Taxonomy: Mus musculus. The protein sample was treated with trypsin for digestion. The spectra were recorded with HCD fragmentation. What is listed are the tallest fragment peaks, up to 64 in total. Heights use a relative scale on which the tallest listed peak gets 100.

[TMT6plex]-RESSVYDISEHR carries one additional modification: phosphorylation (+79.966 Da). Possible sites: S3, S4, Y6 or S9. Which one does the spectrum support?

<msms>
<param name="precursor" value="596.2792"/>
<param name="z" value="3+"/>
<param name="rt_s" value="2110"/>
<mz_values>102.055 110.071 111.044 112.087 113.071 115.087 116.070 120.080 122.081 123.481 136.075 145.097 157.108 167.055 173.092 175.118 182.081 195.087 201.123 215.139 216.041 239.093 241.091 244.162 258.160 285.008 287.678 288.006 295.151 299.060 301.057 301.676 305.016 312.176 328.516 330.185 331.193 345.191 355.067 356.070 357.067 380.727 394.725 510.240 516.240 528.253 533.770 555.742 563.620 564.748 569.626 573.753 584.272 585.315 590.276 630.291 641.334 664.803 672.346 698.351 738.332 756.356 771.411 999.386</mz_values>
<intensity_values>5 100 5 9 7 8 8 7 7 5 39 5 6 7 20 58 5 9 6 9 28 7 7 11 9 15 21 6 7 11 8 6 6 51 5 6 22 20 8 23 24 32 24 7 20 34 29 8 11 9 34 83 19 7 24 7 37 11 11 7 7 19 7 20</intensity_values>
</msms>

For b4²⁺ at 345.191, b5²⁺ at 394.725 and y7 at 999.386, Y6 gives a match and placement on S4 gives none. Agreement with b4²⁺ at 345.191, b5²⁺ at 394.725 and y7 at 999.386 is found for Y6 but not for S3. Localization to Y6 is in line with y4 at 528.253, b7²⁺ at 573.753 and y5 at 641.334; localization to S9 is not. The site is Y6: [TMT6plex]-RESSVY[Phospho]DISEHR.

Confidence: firm
Fragment matches:
* 175.12 = y1 +R
* 312.18 = y2 +H
* 528.25 = y4 +SE
* 641.33 = y5 +I
* 756.36 = y6 +D
* 999.39 = y7 +Y[Phospho]
* 258.16 = b2²⁺ +[TMT6plex]-RE
* 301.68 = b3²⁺ +S
* 345.19 = b4²⁺ +S
* 394.73 = b5²⁺ +V
* 516.24 = b6²⁺ +Y[Phospho]
* 573.75 = b7²⁺ +D
* 630.29 = b8²⁺ +I
* 738.33 = b10²⁺ +SE
* 157.11 = y1-H2O
* 295.15 = y2-NH3
* 510.24 = y4-H2O
* 585.32 = b3-NH3
* 672.35 = b4-NH3
* 771.41 = b5-NH3
* 564.75 = b7-H2O²⁺
* 664.80 = b9-H2O²⁺
* 563.62 = parent-H3PO4³⁺
* 590.28 = parent-H2O³⁺
* 201.12 = internal IS
* 102.06 = E immonium
* 110.07 = H immonium
* 112.09 = R-NH3 immonium
* 136.08 = Y immonium
* 216.04 = Y(ph) immonium